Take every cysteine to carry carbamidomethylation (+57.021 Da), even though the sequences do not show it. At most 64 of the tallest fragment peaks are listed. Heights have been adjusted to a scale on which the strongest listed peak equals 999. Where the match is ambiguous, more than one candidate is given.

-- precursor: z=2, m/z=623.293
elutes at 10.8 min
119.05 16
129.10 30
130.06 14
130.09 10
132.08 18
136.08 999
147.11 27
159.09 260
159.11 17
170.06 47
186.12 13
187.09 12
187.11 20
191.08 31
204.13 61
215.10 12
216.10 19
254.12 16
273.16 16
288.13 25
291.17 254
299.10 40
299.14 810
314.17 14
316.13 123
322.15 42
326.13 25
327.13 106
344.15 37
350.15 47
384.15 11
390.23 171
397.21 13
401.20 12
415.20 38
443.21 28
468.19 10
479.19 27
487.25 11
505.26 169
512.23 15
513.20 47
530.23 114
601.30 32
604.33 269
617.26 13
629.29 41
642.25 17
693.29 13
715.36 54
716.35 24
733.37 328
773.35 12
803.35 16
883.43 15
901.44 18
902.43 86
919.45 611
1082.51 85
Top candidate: YYWEVDVSGK, very strong, 99%
Modifications: none; Formula: C59H80N12O18; Calculated mass: 1244.5714 Da; Stretches of unproven order: none
Peak annotations:
ion	m/z
y1-H2O	129.10
y1-NH3	130.09
immonium Y	136.08
y1	147.11
immonium W	159.09
y2-H2O	186.12
y2-NH3	187.11
y2	204.13
internal-VD	215.10
y3-H2O	273.16
internal-WE-CO	288.13
y3	291.17
a2	299.14
internal-VDV	314.17
internal-WE	316.13
internal-YW-CO	322.15
internal-EVD-H2O	326.13
b2	327.13
internal-EVD	344.15
internal-YW	350.15
y4	390.23
internal-VDVS	401.20
internal-WEV	415.20
internal-EVDV	443.21
internal-YWE	479.19
y5-H2O	487.25
y5	505.26
internal-WEVD	530.23
y6	604.33
b4	642.25
y7-H2O	715.36
y7-NH3	716.35
y7	733.37
y8-H2O	901.44
y8-NH3	902.43
y8	919.45
y9	1082.51

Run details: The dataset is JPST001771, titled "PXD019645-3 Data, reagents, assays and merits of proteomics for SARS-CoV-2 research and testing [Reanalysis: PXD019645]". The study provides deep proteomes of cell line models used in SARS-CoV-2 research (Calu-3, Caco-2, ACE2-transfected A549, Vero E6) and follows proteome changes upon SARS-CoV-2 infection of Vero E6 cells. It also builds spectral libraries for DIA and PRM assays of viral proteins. Enzymatic digestion was performed using trypsin. Source instrument: Orbitrap Fusion Lumos.